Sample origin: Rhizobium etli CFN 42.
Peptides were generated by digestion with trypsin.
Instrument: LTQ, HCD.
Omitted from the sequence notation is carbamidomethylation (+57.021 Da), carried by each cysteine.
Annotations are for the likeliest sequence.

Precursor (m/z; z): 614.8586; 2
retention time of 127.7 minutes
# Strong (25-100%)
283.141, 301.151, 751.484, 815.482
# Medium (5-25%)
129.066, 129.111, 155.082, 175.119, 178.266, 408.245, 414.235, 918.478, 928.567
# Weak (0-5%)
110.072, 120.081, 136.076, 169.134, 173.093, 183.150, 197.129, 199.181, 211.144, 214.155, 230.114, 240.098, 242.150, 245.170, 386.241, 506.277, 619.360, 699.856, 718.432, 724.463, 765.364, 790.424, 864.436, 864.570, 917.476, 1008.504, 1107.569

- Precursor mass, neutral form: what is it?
  By the relation M = (m/z − 1.00728) × 2, M is 1227.703 Da.

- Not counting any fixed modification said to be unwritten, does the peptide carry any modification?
  Yes, the peptide bears oxidation on M9.

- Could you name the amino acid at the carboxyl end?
  The residue is arginine (R).

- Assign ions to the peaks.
  175.119	y1 +R
506.277	y4 +AM(ox)L
619.360	y5 +L
718.432	y6 +V
815.482	y7 +P
408.245	y7++
928.567	y8 +I
173.093	b2 +AT
301.151	b3 +Q
414.235	b4 +I
751.484	y7-CH4SO
864.570	y8-CH4SO
155.082	b2-H2O
283.141	b3-H2O
386.241	a4
169.134	internal PV-CO
183.150	internal IP-CO
197.129	internal PV
211.144	internal IP
214.155	internal QI-CO
230.114	internal TQ
242.150	internal QI

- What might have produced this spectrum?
  ATQIPVLAM(ox)LR (0.99)

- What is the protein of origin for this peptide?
  Exopolysaccharide polymerization protein (pssK, Q2K5A5), residues 183 to 193.

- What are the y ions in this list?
  y1, y4, y5, y6, y7 and y8.